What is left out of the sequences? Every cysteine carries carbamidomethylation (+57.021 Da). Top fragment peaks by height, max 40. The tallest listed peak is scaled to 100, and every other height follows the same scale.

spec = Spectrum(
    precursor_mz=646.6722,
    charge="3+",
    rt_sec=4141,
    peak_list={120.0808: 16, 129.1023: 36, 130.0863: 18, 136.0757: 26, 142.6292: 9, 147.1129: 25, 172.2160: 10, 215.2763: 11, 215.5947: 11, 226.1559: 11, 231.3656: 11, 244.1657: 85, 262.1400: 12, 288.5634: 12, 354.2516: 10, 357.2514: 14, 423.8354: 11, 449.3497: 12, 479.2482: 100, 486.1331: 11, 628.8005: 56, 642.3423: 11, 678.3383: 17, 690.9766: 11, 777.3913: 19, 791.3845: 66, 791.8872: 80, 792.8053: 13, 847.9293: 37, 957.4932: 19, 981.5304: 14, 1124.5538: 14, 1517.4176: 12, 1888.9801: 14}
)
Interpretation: IRDGRPFDPSDVPELPK
Reliability: 90%
Monoisotopic mass: 1937.0007 Da | Source protein: Zinc finger protein 11-like isoform X1 (LOC113505528, A0A7E5WTC7) | Protein positions: 853-869 | Order not shown by the fragments: I1-D3, G4-D8, P9-D11, P13-E14
Peak identities:
147.1129: y1
244.1657: y2
357.2514: y3
981.5304: y9
777.3913: y14^2
957.4932: b8
479.2482: b8^2
628.8005: b11^2
678.3383: b12^2
791.3845: b14^2
847.9293: b15^2
129.1023: y1-H2O
130.0863: y1-NH3
226.1559: y2-H2O
1124.5538: b10-NH3
120.0808: imm F
791.8872: b14^2 iso1

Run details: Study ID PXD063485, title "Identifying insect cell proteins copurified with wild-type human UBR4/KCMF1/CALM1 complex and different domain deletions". Organism of origin: Trichoplusia ni. Sample details: strain: High Five cells; material: purified recombinant human UBR4/KCMF1/CALM1 complex with copurified insect proteins; extract: HisTrap affinity and size-exclusion purification. Protein digestion was performed with trypsin. The peptide ions were fragmented by HCD; the mass spectrometer was Orbitrap Exploris 480.